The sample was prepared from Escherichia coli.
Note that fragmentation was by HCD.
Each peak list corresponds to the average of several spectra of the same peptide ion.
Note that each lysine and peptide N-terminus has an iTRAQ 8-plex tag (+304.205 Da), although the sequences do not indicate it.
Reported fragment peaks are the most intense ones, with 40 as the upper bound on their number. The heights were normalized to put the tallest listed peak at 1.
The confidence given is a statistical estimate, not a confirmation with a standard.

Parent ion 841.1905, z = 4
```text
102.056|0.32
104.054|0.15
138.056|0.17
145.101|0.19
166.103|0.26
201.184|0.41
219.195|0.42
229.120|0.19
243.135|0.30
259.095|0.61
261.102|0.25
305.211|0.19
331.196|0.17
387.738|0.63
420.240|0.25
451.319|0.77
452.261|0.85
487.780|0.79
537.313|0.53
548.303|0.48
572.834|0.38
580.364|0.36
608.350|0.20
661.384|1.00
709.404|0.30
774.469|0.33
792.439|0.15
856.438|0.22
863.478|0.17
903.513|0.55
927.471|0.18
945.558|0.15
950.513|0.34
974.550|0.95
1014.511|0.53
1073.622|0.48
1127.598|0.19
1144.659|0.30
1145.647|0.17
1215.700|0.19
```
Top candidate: DQIIEAVAAM[Oxidation]SVMDVVELISAM[Oxidation]EEK
P(correct): 50%
Other contenders: DQIIEAVAAMSVM[Oxidation]DVVELISAM[Oxidation]EEK (confidence 50%)
Protein's organism: Escherichia coli
Ions assigned, taking the likeliest candidate:
| m/z | ion |
|---|---|
| 102.056 | imm. E |
| 104.054 | imm. M |
| 229.120 | VE internal |
| 243.135 | IE internal |
| 259.095 | EE internal |
| 305.211 | tag ion |
| 420.240 | b(1) |
| 451.319 | y(1) |
| 548.303 | b(2) |
| 580.364 | y(2) |
| 661.384 | b(3) |
| 709.404 | y(3) |
| 774.469 | b(4) |
| 792.439 | y(4)-CH4SO |
| 856.438 | y(4) |
| 863.478 | y(5)-CH4SO |
| 903.513 | b(5) |
| 927.471 | y(5) |
| 950.513 | y(6)-CH4SO |
| 974.550 | b(6) |
| 1014.511 | y(6) |
| 1073.622 | b(7) |
| 1127.598 | y(7) |
| 1144.659 | b(8) |
| 1145.647 | b(8) M+1 |
| 1215.700 | b(9) |